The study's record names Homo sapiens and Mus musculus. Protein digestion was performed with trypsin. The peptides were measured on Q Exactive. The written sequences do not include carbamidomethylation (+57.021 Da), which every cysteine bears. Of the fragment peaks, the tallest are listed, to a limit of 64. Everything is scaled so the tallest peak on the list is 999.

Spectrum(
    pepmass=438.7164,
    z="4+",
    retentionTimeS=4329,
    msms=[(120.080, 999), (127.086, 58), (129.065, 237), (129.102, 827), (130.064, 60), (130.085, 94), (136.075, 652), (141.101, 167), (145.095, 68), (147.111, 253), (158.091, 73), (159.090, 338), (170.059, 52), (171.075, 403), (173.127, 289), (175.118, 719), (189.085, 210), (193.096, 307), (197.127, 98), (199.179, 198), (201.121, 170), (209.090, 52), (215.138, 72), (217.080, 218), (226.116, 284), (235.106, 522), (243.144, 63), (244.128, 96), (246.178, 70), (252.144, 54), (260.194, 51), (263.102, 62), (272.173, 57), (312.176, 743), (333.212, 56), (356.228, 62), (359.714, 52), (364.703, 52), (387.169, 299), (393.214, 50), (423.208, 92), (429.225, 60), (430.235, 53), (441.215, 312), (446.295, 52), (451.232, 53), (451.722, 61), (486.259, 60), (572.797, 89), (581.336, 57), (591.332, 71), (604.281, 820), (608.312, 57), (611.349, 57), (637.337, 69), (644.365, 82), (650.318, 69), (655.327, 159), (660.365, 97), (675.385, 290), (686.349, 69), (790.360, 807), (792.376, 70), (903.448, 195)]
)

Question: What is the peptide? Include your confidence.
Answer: TDFDKNKIWYEHR
How sure: secure

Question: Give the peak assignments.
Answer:
- 175.118: y1 +R
- 312.176: y2 +H
- 441.215: y3 +E
- 604.281: y4 +Y
- 790.360: y5 +W
- 903.448: y6 +I
- 637.337: y9^2 +KNK
- 217.080: b2 +TD
- 158.091: y1-17
- 423.208: y3-18
- 387.169: y5-17^2
- 189.085: a2
- 235.106: internal-DF-28
- 243.144: internal-KN
- 244.128: internal-DK
- 263.102: internal-DF
- 356.228: internal-NKI
- 120.080: Imm-F
- 136.075: Imm-Y
- 159.090: Imm-W